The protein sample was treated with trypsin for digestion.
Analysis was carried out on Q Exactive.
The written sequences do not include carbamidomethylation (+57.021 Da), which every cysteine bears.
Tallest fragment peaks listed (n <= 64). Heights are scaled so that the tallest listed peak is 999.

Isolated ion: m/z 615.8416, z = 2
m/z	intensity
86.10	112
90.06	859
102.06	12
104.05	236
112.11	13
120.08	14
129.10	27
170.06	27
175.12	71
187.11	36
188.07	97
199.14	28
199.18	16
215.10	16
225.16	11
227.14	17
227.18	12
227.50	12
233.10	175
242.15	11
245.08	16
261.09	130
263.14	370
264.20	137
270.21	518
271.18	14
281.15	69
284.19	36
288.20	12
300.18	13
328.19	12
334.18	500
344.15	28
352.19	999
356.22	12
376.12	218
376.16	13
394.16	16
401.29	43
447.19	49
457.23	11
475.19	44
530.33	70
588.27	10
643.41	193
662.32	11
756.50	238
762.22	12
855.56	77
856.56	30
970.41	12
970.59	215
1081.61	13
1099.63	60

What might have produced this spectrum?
{"MEDVLIEILR": "high, 99%"}

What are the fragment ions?
  756.50 y6
  104.05 Imm-M
  376.12 b3
  970.59 y8
  643.41 y5
  233.10 a2
  261.09 b2
  86.10 Imm-L/I
  855.56 y7
  175.12 y1
  530.33 y4
  1099.63 y9
  447.19 a4
  475.19 b4
  401.29 y3
  344.15 internal-EDV
  271.18 y2-NH3
  102.06 Imm-E
  288.20 y2
  328.19 internal-DVL
  356.22 internal-LIE
  457.23 internal-EDVL
  588.27 b5

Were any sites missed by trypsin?
Zero.